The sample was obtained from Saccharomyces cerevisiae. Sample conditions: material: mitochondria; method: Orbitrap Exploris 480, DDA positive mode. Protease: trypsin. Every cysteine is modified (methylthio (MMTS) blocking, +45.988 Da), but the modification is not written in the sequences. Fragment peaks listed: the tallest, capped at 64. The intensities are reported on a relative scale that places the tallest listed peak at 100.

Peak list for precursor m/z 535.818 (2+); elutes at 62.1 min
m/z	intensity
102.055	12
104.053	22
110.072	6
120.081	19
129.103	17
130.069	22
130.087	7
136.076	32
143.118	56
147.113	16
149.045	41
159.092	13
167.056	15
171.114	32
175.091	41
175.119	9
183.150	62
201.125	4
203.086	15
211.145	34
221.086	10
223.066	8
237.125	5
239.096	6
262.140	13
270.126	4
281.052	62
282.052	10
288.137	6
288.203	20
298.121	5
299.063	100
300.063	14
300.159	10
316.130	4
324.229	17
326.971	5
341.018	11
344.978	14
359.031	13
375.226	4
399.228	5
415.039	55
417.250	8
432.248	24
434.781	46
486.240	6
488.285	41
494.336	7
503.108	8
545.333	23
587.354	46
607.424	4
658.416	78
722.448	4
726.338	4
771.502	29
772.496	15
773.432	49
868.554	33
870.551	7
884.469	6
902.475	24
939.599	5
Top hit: MAPILLGLDK
Probability: 0.99
Elemental formula: C49H87N11O13S | Monoisotopic mass: 1069.6206 Da | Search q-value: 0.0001 | Organism: Saccharomyces cerevisiae | Observed mass: 1069.621 Da | Order taken from the database: none
Peak assignments: 658.416 (y6) | 434.781 (y8(2+)) | 175.091 (a2) | 868.554 (y8) | 771.502 (y7) | 432.248 (y4) | 545.333 (y5) | 104.053 (M immonium) | 129.103 (y1-H2O) | 324.229 (internal PIL) | 147.113 (y1) | 203.086 (b2) | 262.140 (y2) | 130.087 (y1-NH3) | 494.336 (internal PILLG) | 939.599 (y9) | 399.228 (internal LGLD) | 607.424 (internal PILLGL) | 375.226 (y3)